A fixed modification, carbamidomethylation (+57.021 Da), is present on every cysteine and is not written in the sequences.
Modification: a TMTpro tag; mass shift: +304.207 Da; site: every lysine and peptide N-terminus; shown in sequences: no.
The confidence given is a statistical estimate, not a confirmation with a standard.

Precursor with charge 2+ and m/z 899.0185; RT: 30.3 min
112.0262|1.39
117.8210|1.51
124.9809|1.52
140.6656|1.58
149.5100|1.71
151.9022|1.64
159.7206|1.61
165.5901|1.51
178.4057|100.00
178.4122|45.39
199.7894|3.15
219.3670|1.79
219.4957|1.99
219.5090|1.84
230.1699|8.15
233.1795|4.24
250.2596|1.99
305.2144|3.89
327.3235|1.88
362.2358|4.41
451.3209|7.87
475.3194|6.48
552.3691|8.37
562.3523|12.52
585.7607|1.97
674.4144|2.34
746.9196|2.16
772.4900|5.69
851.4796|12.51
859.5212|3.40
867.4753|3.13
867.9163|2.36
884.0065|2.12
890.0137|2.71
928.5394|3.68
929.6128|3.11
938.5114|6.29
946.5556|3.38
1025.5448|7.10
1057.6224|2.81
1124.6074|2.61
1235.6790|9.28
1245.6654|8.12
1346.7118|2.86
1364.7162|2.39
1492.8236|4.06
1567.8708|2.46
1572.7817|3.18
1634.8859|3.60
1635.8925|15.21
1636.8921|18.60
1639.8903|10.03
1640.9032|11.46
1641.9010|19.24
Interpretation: GLSPLSSPSDTK (firm)
PTMs: only the fixed ones | Molecular formula: C66[13C]14H135N15[15N]4O26 | Error: +2.7 ppm | Matched intensity: 27% | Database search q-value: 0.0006 | From protein: Apoptotic chromatin condensation inducer in the nucleus (ACIN1, Q9UKV3) | Specificity: one end was not made by the enzyme
Explained peaks:
451.3209,y1
552.3691,y2
851.4796,y5
938.5114,y6
1025.5448,y7
1235.6790,y9
362.2358,b1
475.3194,b2
562.3523,b3
772.4900,b5
859.5212,b6
946.5556,b7
1245.6654,b10
1346.7118,b11
928.5394,b7-H2O
890.0137,p-H2O 2+
305.2144,intact tag

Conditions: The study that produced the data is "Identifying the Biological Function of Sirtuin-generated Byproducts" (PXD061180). The sample under study is from Homo sapiens. Experimental condition: strain: HCT116; material: cell lysate; extract: soluble fraction after 48-58 °C heat gradient; multiplexed treatments: water control, O-acetyl-ADP-ribose, ADP-ribose, nicotinamide, NAD, AMP (1 mM each). The digestion used trypsin. Spectra were recorded on Orbitrap Fusion Lumos using HCD fragmentation.